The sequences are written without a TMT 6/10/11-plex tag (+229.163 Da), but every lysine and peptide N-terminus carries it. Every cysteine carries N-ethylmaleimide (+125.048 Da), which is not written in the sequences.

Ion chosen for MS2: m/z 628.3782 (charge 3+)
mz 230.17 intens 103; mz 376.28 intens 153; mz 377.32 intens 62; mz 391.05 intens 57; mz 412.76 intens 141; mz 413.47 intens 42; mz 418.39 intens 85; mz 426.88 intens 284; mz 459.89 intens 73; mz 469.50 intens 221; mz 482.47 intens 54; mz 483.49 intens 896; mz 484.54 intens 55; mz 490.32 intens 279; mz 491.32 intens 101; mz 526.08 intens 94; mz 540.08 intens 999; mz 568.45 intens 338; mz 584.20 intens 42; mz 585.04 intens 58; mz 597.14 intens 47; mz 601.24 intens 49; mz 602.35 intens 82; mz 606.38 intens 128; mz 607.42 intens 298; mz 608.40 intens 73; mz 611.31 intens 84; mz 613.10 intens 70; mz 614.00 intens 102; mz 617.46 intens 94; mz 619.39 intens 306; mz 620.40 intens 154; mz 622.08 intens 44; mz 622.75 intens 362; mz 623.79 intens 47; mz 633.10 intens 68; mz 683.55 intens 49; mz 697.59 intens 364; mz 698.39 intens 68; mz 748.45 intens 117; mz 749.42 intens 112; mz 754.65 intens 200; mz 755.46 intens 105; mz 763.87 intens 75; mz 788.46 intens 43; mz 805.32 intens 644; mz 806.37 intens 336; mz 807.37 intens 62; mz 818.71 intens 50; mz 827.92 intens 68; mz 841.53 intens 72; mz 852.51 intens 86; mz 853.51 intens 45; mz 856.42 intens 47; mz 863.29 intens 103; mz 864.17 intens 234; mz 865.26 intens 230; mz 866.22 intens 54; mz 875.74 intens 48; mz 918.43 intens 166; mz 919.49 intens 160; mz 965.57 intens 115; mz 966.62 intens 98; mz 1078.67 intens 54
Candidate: RLPANALLGEENK
Confidence: 0.99
Elemental formula: C77[13C]8H145N21[15N]2O24; Theoretical neutral mass: 1882.1042 Da; Bonds covered: 7 of 12; Protein: Long-chain specific acyl-CoA dehydrogenase, mitochondrial (Acadl, P51174); Protein positions: 267-279; Species: Mus musculus; Neutral mass: 1882.113 Da; Specificity: one end was not made by the enzyme
Labelled peaks: y1 376.28; y2 490.32; y3 619.39; y4 748.45; y5 805.32; y6 918.43; y6(2+) 459.89; b6 852.51; b6(2+) 426.88; b7 965.57; b7(2+) 483.49; b8 1078.67; b8(2+) 540.08; b10(2+) 633.10; b11(2+) 697.59; b12(2+) 754.65; y3-17 602.35; y5-17 788.46; a3 or b9(2+) 568.45; parent-18(3+) 622.75; y2 M+1 491.32; y3 M+1 620.40; y5 M+1 806.37; b6 M+1 853.51

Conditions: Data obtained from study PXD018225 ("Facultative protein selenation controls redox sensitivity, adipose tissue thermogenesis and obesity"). The analysed material came from Mus musculus. The digest was prepared with trypsin. Instrument: LTQ Orbitrap Velos (fragmentation by CID). Expect fragment mass errors of up to 0.5 m/z.